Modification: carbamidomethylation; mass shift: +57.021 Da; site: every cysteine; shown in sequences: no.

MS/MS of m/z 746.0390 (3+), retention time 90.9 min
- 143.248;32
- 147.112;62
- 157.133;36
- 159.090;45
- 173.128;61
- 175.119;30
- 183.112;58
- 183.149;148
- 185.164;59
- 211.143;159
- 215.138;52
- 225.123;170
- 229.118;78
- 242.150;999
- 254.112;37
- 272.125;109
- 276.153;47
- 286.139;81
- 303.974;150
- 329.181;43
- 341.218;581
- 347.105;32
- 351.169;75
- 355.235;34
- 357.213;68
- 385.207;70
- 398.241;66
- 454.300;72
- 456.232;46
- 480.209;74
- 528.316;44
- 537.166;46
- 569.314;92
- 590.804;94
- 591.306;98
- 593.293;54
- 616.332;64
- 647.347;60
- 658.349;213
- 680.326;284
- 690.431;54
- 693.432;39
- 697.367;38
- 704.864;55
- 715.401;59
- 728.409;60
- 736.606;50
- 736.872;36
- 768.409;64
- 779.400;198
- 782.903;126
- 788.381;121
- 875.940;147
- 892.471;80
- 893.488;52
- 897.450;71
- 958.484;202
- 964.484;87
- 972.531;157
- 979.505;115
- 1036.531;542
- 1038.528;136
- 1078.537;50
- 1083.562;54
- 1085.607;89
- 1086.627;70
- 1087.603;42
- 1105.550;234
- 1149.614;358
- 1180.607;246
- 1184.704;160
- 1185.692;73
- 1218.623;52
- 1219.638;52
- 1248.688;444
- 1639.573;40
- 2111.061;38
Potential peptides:
1. LDGAEWGVDLPSVEAQLGSHR (99%)
Mods: none
Organism: Bos taurus
Measured neutral mass: 2235.095 Da
Peak annotations: 1180.607 is y11 | 875.940 is y16(2+) | 782.903 is y15(2+) | 979.505 is y9-NH3 | 591.306 is y11(2+) iso1 | 590.804 is y11(2+) | 569.314 is y5 | 286.139 is b3 | 229.118 is b2 | 897.450 is y8 | 768.409 is y7 | 647.347 is y12(2+) | 704.864 is y13(2+) | 1083.562 is y10 | 276.153 is y5-H2O(2+) | 456.232 is y4 | 159.090 is imm. W | 697.367 is y6 | 175.119 is y1
Probably mixed in: IQVLGSLVSLEM[Oxidation]GK, 2+, precursor 745.42. Ions: 147.112 is y1 | 242.150 is b2 | 341.218 is b3 | 351.169 is y3 | 454.300 is b4 | 480.209 is y4 | 593.293 is y5 | 680.326 is y6 | 779.400 is y7 | 1036.531 is y10 | 1149.614 is y11 | 1248.688 is y12

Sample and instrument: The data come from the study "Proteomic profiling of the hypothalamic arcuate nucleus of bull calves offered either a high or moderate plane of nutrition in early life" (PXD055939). The sample analysed here came from Bos taurus. Recorded for this sample: material: hypothalamic arcuate nucleus. Proteolysis: trypsin. Instrument used: Q Exactive HF. Fragmentation used: HCD.